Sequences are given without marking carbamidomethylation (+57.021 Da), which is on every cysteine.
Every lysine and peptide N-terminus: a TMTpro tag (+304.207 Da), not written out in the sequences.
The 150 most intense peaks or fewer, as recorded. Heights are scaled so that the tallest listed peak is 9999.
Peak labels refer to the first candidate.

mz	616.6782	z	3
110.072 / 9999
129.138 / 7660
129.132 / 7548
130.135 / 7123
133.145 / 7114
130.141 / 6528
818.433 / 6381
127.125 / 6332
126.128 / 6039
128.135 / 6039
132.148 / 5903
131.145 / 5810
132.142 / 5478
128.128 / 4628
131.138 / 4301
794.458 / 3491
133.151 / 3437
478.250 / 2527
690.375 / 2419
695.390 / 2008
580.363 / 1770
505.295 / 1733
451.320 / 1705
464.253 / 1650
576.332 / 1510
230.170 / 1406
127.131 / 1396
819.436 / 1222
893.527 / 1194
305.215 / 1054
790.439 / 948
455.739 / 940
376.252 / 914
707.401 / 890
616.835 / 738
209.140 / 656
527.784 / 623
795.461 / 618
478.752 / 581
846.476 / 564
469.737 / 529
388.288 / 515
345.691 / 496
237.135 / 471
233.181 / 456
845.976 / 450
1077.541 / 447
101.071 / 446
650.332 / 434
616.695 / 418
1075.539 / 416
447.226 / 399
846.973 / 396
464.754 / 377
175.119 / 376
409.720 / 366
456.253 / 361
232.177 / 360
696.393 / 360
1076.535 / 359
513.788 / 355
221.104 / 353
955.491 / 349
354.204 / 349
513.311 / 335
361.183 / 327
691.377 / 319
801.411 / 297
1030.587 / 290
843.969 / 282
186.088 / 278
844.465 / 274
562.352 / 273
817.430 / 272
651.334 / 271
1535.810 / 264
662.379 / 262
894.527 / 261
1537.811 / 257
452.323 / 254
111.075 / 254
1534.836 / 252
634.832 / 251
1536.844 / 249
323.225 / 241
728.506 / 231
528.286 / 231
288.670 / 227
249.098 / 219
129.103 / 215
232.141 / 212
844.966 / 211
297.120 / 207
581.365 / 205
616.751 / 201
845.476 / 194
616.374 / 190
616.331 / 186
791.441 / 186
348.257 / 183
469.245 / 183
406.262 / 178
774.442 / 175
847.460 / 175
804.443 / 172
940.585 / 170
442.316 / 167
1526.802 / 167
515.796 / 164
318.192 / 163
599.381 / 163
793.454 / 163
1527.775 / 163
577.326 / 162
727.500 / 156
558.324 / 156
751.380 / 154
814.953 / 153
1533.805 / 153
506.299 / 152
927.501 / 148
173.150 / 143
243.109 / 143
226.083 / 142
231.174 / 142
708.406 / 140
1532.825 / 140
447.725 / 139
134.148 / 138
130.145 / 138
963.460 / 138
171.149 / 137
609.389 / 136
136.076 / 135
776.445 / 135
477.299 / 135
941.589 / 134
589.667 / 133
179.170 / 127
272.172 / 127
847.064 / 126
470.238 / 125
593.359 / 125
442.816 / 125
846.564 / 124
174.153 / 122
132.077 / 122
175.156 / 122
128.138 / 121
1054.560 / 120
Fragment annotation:
110.072	imm(H)
129.138	reporter
129.132	reporter
130.135	reporter
133.145	reporter
130.141	reporter
818.433	b5
127.125	reporter
126.128	reporter
128.135	reporter
132.148	reporter
131.145	reporter
132.142	reporter
128.128	reporter
131.138	reporter
794.458	y4
133.151	reporter
478.250	b6 2+
690.375	b4
695.390	y3
580.363	y2
505.295	b2
451.320	y1
576.332	b3
127.131	reporter
819.436	b5 iso1
893.527	y5
305.215	tag ion
790.439	a5
376.252	b1
209.140	int(HV-CO)
527.784	b7 2+
795.461	y4 iso1
478.752	b6 2+ iso1
469.737	b6-NH3 2+
237.135	int(HV)
101.071	imm(Q)
696.393	y3 iso1
955.491	b6
691.377	b4 iso1
801.411	b5-NH3
1030.587	y6
186.088	int(AN)
562.352	y2-H2O
662.379	a4
894.527	y5 iso1
452.323	y1 iso1
111.075	imm(H) iso1
634.832	b9 2+
528.286	b7 2+ iso1
581.365	y2 iso1
791.441	a5 iso1
348.257	a1
469.245	b6-H2O 2+
515.796	y6 2+
558.324	b3-H2O
506.299	b2 iso1
927.501	a6
243.109	int(NQ)
134.148	reporter
130.145	reporter
776.445	y4-H2O
477.299	a2
470.238	b6-NH3 2+ iso1
128.138	reporter
1054.560	b7
Top candidate: AEANQHVVDEK
Confidence: 0.99
Mods: only the fixed ones
Calculated monoisotopic mass: 1847.0034 Da
Matched intensity: 85%
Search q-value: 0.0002
Protein: Regulator of G-protein signaling 19 (RGS19, P49795)
Species: Homo sapiens
Order taken from the database: none

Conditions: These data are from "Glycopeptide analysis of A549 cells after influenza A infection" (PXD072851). Recorded for this sample: organism: Homo sapiens; influenza A virus; strain: A549; material: cells; fraction: F13. The digesting enzyme was trypsin. The fragmentation method was HCD.